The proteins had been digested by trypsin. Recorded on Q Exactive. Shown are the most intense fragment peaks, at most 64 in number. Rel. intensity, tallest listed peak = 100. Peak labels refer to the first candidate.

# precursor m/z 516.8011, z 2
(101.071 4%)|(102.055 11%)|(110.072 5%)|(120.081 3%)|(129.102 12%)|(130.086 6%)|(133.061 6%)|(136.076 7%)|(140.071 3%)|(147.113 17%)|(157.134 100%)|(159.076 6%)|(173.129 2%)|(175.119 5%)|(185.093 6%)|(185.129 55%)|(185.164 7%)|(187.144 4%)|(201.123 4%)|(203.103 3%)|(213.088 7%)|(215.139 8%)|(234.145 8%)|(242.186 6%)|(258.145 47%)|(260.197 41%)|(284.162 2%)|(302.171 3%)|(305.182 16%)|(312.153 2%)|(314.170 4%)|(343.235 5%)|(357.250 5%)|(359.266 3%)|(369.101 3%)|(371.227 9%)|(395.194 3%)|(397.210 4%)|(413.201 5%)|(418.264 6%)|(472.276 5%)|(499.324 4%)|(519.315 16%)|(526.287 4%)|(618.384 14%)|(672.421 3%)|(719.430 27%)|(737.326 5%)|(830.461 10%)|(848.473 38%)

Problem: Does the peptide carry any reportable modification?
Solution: No modifications to list.

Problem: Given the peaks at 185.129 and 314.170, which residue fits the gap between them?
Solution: The peaks are 129.041 apart, matching glutamate (E) with residue mass 129.043.

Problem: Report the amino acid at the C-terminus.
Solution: K (lysine).

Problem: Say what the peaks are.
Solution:
147.113  y_1 +K
234.145  y_2 +S
305.182  y_3 +A
418.264  y_4 +I
519.315  y_5 +T
618.384  y_6 +V
719.430  y_7 +T
848.473  y_8 +E
185.129  b_2 +AL
314.170  b_3 +E
129.102  y_1-H2O
130.086  y_1-NH3
830.461  y_8-H2O
472.276  y_9-H2O++
397.210  b_4-H2O
157.134  a_2
159.076  int(AS)
173.129  int(TV-CO)
187.144  int(TI-CO)
201.123  int(TV)
215.139  int(TI)
284.162  int(TVT-H2O)
302.171  int(TVT)
102.055  immonium E

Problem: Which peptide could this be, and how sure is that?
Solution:
* ALETVTIASK - 0.99